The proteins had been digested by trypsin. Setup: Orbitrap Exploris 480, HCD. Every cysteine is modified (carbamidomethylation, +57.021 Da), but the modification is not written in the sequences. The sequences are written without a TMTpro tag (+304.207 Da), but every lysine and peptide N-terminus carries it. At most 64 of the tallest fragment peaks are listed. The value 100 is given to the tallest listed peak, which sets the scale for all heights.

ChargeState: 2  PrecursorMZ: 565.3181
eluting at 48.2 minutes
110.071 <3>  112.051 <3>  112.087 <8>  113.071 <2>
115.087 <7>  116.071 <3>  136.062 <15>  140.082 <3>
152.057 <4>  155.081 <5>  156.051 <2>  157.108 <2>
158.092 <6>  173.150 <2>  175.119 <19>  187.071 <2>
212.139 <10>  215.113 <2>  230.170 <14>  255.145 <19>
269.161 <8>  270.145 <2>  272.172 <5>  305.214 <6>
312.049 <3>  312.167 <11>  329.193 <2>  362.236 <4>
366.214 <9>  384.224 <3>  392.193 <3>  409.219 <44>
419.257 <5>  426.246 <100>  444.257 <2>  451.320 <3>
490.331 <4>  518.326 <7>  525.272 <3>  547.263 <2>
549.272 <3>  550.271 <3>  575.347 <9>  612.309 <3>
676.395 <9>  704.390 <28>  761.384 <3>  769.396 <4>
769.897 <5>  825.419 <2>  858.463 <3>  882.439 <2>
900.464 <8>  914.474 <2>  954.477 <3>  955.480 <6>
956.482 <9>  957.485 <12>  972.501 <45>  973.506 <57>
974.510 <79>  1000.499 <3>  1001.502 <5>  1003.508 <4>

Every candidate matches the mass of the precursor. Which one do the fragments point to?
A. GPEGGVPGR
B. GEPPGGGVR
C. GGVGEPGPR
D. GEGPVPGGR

Chosen: C (GGVGEPGPR). Per candidate, the matched b and y ions number 3 for A, 2 for B, 11 for C and 2 for D.

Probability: 99%
Fragment annotation:
426.25  y4
409.22  y4-NH3
704.39  b5
175.12  y1
255.15  y2-NH3
312.17  y3-NH3
676.40  a5
575.35  b4
112.09  Imm-R-NH3
518.33  b3
305.21  tag ion
158.09  y1-NH3
272.17  y2
155.08  internal PG
419.26  b2
490.33  a3
362.24  b1
858.46  b7
612.31  y6
187.07  internal GE
157.11  y1-H2O
329.19  y3